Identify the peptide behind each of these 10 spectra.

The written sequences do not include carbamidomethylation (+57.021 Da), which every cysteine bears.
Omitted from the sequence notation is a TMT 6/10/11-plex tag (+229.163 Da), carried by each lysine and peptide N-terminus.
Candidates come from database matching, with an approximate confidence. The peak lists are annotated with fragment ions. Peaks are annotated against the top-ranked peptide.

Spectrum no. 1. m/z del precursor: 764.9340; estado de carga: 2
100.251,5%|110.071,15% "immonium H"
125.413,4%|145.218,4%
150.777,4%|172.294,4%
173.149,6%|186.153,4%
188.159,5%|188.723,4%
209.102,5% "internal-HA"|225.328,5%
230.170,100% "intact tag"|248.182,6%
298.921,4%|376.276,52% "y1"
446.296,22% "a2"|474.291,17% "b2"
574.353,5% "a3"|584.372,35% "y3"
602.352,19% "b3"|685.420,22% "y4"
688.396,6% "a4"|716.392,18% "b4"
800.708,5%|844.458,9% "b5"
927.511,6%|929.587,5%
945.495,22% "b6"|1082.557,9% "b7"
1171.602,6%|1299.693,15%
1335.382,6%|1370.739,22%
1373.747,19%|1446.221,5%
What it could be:
  PFQNQTHAK | very high
Intensity explained: 72%; Neutral mass: 1527.853 Da; Order not shown by the fragments: P1-F2

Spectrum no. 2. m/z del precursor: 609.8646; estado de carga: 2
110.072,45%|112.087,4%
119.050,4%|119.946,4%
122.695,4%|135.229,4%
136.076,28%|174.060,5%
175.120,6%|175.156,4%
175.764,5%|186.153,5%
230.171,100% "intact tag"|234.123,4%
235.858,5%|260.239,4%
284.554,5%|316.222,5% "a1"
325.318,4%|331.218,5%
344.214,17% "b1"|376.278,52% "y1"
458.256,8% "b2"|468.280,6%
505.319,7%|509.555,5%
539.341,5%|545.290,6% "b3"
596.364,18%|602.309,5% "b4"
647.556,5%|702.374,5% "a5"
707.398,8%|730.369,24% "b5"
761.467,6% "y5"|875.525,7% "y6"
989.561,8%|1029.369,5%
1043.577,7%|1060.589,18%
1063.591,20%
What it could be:
  NNSGQIK | very high
Intensity explained: 48%; Protein's organism: Homo sapiens; Neutral mass: 1217.715 Da; Order not shown by the fragments: none

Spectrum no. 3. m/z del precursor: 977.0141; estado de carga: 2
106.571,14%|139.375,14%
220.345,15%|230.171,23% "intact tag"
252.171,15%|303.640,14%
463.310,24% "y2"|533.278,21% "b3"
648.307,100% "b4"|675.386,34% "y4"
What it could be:
  STDDPSVFSLPDSK | high
Intensity explained: 74%; Protein's organism: Homo sapiens; Neutral mass: 1952.014 Da; Order not shown by the fragments: S1-D3, P5-L10, P11-D12, S13-K14

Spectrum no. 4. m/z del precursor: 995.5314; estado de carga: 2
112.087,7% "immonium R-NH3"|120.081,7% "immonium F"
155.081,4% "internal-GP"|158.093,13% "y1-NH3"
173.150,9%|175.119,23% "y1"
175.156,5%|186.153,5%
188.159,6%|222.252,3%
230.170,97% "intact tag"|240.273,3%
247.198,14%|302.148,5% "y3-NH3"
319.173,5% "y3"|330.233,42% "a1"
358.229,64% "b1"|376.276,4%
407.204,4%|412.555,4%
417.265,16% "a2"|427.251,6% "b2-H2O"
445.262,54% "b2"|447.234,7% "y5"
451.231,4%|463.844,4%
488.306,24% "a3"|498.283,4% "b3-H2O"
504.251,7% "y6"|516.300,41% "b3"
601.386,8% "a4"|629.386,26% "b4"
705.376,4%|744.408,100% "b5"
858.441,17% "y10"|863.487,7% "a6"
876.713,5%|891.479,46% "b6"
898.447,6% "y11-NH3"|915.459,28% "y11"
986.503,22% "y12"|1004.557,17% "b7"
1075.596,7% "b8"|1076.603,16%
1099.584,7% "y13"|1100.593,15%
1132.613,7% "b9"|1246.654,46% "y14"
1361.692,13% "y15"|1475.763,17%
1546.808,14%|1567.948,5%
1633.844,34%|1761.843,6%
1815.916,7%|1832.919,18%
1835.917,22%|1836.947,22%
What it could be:
  QSALDFLAGPGSLGGASGR | very high
Intensity explained: 76%; Protein's organism: Homo sapiens; Neutral mass: 1989.048 Da; Order not shown by the fragments: P10-L13, G15-A16, S17-G18

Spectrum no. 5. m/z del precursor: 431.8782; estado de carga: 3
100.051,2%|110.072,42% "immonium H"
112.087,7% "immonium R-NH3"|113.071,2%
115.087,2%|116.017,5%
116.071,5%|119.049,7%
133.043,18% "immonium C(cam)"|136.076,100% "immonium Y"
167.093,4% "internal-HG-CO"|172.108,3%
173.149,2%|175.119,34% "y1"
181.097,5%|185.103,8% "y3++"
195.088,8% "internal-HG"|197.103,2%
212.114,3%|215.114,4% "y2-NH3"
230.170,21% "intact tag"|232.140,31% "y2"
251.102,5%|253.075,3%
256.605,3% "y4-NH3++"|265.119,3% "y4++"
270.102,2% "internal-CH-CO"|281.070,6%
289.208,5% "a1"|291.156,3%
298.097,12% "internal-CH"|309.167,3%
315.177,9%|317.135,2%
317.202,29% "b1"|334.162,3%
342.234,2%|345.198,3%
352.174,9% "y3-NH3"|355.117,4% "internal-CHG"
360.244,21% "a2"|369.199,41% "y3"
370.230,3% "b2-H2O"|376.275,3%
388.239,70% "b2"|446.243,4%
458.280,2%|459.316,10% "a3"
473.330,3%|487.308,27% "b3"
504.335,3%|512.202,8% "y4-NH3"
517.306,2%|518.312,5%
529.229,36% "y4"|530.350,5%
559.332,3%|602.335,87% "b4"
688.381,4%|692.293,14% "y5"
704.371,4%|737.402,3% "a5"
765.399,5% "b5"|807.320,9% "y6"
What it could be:
  SAVDYCHGR | very high
Intensity explained: 86%; Protein's organism: Homo sapiens; Neutral mass: 1292.613 Da; Order not shown by the fragments: none

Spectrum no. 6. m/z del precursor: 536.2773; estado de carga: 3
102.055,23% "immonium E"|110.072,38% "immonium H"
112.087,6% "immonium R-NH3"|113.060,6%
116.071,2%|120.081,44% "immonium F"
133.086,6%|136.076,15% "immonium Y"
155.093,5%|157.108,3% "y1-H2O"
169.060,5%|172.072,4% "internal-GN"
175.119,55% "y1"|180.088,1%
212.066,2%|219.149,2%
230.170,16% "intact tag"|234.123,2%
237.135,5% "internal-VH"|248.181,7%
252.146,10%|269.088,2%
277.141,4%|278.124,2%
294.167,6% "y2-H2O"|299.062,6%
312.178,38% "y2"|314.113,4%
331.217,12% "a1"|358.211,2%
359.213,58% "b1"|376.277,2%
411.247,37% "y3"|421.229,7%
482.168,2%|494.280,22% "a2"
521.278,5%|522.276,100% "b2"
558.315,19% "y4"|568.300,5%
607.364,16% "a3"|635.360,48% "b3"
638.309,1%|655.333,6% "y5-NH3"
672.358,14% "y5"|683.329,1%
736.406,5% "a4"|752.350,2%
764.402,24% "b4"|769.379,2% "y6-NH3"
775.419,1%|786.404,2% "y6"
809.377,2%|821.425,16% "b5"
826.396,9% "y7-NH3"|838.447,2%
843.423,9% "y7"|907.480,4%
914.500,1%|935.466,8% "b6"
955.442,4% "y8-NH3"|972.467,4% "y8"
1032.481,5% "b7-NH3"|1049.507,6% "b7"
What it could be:
  EYLEGNNFVHR | very high
Intensity explained: 87%; Protein's organism: Homo sapiens; Neutral mass: 1605.810 Da; Order not shown by the fragments: none

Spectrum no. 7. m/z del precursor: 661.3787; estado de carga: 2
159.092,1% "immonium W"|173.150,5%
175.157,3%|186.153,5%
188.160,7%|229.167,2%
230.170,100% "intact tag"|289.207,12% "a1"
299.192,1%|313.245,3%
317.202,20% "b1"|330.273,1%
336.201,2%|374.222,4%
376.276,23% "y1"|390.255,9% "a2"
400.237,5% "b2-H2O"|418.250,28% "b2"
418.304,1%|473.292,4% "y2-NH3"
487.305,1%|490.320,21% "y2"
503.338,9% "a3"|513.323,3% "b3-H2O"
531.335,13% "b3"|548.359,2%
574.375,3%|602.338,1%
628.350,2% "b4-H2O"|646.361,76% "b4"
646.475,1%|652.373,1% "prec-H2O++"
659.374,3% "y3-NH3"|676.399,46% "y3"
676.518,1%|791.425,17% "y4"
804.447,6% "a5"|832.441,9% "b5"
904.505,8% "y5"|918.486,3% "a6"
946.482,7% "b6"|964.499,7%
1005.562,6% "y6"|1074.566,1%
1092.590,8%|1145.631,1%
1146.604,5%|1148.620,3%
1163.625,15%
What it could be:
  STIDWNK | very high
Intensity explained: 83%; Neutral mass: 1320.743 Da; Order not shown by the fragments: none

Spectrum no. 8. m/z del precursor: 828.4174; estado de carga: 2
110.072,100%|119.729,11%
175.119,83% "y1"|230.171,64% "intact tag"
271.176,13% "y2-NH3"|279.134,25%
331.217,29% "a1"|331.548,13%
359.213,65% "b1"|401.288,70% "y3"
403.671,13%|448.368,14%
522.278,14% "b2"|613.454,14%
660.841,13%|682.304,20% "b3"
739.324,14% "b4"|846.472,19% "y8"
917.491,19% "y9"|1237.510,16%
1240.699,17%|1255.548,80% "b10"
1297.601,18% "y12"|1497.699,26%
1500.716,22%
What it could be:
  EYCGAGSVSDIIR | very high
Intensity explained: 64%; Neutral mass: 1654.820 Da; Order not shown by the fragments: G6-D10

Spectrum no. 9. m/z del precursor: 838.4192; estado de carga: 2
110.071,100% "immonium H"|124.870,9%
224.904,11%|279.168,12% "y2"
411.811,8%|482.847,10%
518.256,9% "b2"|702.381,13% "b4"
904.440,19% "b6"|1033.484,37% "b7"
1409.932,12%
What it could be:
  CQALSDEHVQFL | high
Intensity explained: 79%; Protein's organism: Homo sapiens; Neutral mass: 1674.824 Da; Order not shown by the fragments: C1-Q2, A3-L4, S5-D6, H8-Q10, F11-L12

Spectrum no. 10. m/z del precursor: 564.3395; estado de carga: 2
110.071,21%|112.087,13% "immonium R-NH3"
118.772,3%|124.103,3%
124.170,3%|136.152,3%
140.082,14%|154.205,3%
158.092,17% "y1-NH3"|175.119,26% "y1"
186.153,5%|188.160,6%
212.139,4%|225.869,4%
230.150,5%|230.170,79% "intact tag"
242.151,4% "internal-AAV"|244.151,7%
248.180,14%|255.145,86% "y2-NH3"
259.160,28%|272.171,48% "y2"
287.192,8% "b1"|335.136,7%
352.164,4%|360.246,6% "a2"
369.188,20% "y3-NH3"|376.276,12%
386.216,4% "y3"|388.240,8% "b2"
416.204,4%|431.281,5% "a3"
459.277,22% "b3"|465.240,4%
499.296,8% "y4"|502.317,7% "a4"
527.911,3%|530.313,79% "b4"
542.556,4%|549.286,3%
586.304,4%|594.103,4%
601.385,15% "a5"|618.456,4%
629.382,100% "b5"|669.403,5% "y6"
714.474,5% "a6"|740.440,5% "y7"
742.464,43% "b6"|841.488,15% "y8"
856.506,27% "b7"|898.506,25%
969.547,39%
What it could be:
  GTAAVLNPR | very high
Intensity explained: 73%; Protein's organism: Homo sapiens; Neutral mass: 1126.664 Da; Order not shown by the fragments: none

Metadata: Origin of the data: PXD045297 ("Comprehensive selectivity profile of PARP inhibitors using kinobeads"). Material from Homo sapiens was analysed. Enzyme used for proteolysis: trypsin.